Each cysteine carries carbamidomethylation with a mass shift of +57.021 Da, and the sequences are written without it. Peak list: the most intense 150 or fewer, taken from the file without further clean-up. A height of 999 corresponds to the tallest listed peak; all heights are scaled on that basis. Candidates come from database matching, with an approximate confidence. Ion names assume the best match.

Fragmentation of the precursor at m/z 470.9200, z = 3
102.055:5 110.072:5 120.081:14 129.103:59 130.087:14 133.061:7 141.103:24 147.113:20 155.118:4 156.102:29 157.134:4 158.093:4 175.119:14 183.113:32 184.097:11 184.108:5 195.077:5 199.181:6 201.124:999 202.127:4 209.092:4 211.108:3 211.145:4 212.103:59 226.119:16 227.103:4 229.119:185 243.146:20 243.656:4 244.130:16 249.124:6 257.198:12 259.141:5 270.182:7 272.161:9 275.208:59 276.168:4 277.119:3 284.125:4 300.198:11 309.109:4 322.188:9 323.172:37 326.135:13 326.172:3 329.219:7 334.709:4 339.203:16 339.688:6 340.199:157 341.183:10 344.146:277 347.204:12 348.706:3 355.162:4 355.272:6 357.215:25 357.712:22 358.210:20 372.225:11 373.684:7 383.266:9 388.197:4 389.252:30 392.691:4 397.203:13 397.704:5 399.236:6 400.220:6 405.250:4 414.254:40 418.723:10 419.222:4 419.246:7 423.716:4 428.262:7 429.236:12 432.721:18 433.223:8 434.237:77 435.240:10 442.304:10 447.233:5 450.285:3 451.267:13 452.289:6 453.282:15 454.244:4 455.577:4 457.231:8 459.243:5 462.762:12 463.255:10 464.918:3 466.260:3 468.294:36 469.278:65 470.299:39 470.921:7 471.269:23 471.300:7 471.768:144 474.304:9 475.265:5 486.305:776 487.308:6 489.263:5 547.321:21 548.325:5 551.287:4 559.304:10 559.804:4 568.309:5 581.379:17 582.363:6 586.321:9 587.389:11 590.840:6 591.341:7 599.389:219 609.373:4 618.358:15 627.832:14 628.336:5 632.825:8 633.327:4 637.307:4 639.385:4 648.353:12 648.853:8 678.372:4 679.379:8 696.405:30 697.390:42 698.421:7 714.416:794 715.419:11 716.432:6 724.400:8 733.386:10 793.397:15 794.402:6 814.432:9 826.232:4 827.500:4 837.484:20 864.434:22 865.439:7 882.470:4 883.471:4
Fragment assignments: -
ID: no peptide assigned
Neutral mass: 1409.738 Da

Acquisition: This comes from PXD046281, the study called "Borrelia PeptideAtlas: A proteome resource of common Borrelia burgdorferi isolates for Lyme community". The sample was sourced from Borreliella burgdorferi. Sample details: run type: fraction series; strain: B31-5A4; extract: total proteome, high pH reversed-phase fractionation; fraction: fraction 10.